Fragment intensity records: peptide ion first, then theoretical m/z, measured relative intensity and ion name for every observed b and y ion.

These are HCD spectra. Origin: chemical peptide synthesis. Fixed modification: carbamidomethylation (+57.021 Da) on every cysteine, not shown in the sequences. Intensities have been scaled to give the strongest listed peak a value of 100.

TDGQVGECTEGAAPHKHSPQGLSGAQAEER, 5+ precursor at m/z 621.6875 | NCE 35
504.24 100 y4
847.39 66 y8
304.16 63 y2
1017.50 62 y10
433.20 44 y3
217.08 43 b2
402.16 40 b4
632.30 38 y5
175.12 37 y1
760.36 34 y7
621.81 26 y12^2
501.23 15 b5
703.34 11 y6
1145.55 11 y11
1242.61 10 y12
960.47 10 y9
914.96 8 y17^2
274.10 7 b3
1329.64 6 y13
1129.52 6 b22^2
1129.55 6 y22^2
687.29 5 b7
866.43 4 y16^2
1466.70 4 y14
610.31 3 y17^3
558.25 3 b6
252.62 3 y4^2
1014.50 3 y20^2
797.90 3 y15^2
352.17 3 y6^2
217.11 2 y3^2
733.85 2 y14^2
1079.03 2 y21^2
573.28 2 y11^2
801.36 2 b24^3
316.65 2 y5^2

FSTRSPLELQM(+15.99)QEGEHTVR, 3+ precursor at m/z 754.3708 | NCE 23
918.47 100 b8
698.36 97 y6
672.32 67 y11^2
955.46 66 y8
551.75 64 y9^2
827.40 60 y7
580.31 58 b10^2
1031.55 57 b9
653.83 52 b11^2
1102.49 48 y9
1159.61 48 b10
615.78 42 y10^2
512.29 37 y4
175.12 35 y1
943.94 32 b16^2
782.38 29 b13^2
736.84 27 y12^2
375.24 27 y3
516.28 27 b9^2
1044.00 27 b18^2
717.86 25 b12^2
789.43 23 b7
459.74 19 b8^2
579.29 16 b5
875.41 16 b15^2
256.65 15 y4^2
994.46 14 b17^2
1230.55 13 y10
349.68 13 y6^2
274.19 12 y2
1014.00 10 y17^2
841.91 10 y14^2
492.26 9 b4
641.34 9 y5
1306.65 8 b11
478.23 8 y8^2
235.11 7 b2

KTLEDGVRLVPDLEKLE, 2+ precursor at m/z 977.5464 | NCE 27
389.24 100 y3
843.45 92 y7
1111.65 90 b10
587.30 70 b5
847.48 69 b15^2
631.37 48 y5
904.02 37 b16^2
518.28 33 y4
783.43 28 b14^2
913.50 24 y16^2
261.14 22 y2
1323.73 22 b12
1367.79 14 y12
472.28 13 b4
1012.58 12 b9
662.37 10 b12^2
230.15 8 b2
743.39 8 b7
942.51 8 y8
148.06 5 y1

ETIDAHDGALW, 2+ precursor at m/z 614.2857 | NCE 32
205.10 100 y1
910.39 57 b9
1023.47 22 b10
318.18 22 y2
884.39 15 y8
839.35 14 b8
997.47 12 y9
231.10 11 b2
782.33 9 b7
667.30 8 b6
769.36 7 y7
698.33 6 y6
512.24 3 b10^2
1098.52 2 y10
459.21 1 b4
530.25 1 b5

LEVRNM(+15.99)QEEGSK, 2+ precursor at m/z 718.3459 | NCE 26
597.28 100 y10^2
291.17 23 y3
1145.53 19 b9
420.21 18 y4
1016.48 17 b8
147.11 11 y1
1289.58 9 b11
234.14 8 y2
1202.55 6 b10
601.78 3 b10^2
645.29 3 b11^2
887.44 3 b7
498.30 2 b4
549.25 2 y5

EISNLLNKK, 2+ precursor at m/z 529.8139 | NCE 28
816.49 100 y7
408.75 55 y7^2
502.33 40 y4
243.13 30 b2
389.25 27 y3
465.29 24 y8^2
615.42 19 y5
729.46 17 y6
147.11 17 y1
275.21 12 y2
557.29 7 b5
365.23 7 y6^2
444.21 5 b4
670.38 3 b6
330.17 3 b3
929.58 2 y8
784.42 1 b7
308.21 1 y5^2

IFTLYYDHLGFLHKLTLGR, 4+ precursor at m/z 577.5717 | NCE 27
683.04 100 y17^3
611.67 41 y15^3
732.07 40 y18^3
916.99 38 y15^2
649.36 28 y16^3
835.46 20 y14^2
261.16 16 b2
753.93 12 y13^2
696.42 11 y12^2
559.36 9 y5
571.35 8 y10^2
687.45 6 y6
973.54 5 y16^2
557.31 5 y14^3
627.89 4 y11^2
362.21 3 b3
446.27 3 y4
412.76 3 y7^2
1141.68 2 y10
464.61 2 y12^3
801.42 2 b6
344.23 2 y6^2
175.12 2 y1
824.51 2 y7
542.83 1 y9^2
1223.61 1 b10
502.96 1 y13^3

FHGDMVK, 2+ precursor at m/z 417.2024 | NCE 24
343.67 100 y6^2
549.27 60 y5
285.13 46 b2
147.11 25 y1
588.22 13 b5
687.29 12 b6
377.22 10 y3
686.33 9 y6
457.18 8 b4
246.18 5 y2
342.16 2 b3
492.25 1 y4
294.62 1 b5^2